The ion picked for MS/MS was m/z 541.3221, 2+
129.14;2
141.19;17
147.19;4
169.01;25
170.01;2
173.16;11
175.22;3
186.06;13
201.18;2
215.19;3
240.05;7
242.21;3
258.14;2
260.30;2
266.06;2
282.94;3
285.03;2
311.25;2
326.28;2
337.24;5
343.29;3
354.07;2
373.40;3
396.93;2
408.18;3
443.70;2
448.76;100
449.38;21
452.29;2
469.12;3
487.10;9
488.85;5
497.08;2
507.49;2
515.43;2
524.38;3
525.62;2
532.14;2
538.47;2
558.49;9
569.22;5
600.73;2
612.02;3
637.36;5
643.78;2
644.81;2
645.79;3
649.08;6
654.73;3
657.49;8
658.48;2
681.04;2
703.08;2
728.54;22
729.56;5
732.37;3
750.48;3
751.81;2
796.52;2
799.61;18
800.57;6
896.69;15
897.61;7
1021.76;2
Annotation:
147.19 y1
260.30 y2
373.40 y3
558.49 y5
657.49 y6
728.54 y7
799.61 y8
896.69 y9
448.76 y9++
186.06 b2
524.38 b6
129.14 y1-H2O
242.21 y2-H2O
169.01 b2-NH3
337.24 b4-NH3
408.18 b5-NH3
658.48 y6 isotope
729.56 y7 isotope
800.57 y8 isotope
897.61 y9 isotope
Best hit: ANPAAVNALLK [firm, 99%]
Elemental formula: C48H84N14O14 | Monoisotopic mass: 1080.6291 Da | Intensity explained: 61% | Bonds covered: 8 of 10 | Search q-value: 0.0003 | Protein's organism: Methylorubrum extorquens | Residues whose order the peaks leave open: A1-N2, N7-A8

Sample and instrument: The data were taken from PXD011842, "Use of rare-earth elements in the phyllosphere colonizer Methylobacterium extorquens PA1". Taxon: Methylorubrum extorquens PA1. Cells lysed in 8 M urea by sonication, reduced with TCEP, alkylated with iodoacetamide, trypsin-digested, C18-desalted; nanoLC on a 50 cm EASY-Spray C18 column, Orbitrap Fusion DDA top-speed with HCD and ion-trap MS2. Recorded for this sample: strain: PA1; material: bacterial cells. Proteolysis: trypsin. The fragmentation method was HCD, and the measurements were made on Orbitrap Fusion. Fragment masses are of low resolution, good to about 0.5 m/z.